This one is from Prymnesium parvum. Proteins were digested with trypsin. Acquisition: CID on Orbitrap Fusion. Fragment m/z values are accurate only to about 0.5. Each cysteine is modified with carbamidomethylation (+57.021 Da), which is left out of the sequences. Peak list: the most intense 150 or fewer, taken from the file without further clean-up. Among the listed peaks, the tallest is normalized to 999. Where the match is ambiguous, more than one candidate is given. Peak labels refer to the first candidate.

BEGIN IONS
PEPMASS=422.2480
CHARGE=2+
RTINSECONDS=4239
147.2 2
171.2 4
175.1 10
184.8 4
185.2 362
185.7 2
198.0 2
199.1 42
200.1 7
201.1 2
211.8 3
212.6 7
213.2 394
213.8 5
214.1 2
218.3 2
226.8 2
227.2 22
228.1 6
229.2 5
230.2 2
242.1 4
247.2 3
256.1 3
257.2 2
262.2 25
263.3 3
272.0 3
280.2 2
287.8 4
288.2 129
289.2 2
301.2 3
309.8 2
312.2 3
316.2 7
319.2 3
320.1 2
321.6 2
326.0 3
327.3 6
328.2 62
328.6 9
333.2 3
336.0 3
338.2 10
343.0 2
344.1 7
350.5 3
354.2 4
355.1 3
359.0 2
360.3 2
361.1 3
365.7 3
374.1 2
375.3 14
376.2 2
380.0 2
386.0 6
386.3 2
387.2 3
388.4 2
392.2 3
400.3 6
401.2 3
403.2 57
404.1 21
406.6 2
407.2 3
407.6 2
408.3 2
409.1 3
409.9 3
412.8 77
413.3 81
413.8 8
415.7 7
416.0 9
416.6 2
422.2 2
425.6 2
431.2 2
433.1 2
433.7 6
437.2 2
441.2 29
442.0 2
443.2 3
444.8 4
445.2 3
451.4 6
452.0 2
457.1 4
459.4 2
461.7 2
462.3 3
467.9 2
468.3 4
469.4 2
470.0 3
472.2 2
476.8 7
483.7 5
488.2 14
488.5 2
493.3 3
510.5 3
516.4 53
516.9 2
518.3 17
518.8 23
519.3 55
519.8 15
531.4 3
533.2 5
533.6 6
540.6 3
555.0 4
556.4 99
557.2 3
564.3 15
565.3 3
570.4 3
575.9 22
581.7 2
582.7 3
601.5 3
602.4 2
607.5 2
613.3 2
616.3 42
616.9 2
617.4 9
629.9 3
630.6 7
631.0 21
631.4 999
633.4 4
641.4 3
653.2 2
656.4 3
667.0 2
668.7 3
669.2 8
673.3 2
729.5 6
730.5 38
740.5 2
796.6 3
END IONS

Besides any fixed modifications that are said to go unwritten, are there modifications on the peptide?
No reportable modification.

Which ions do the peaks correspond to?
185.2: a2 | 213.2: b2 | 288.2: y2 | 328.2: b3 | 403.2: y3 | 404.1: y3 13C | 413.3: precursor-H2O^2 | 441.2: b4 | 516.4: y4 | 556.4: b5 | 557.2: b5 13C | 631.4: y5 | 730.5: y6

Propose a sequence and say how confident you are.
LVDLDLR, 0.99

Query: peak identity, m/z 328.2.
m/z: 328.2 | Ion: b3 | Description: the first 3 residues (LVD), charge 1+

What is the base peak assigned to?
You are looking at y5 at m/z 631.4, which corresponds to the last 5 residues (DLDLR), charge 1+.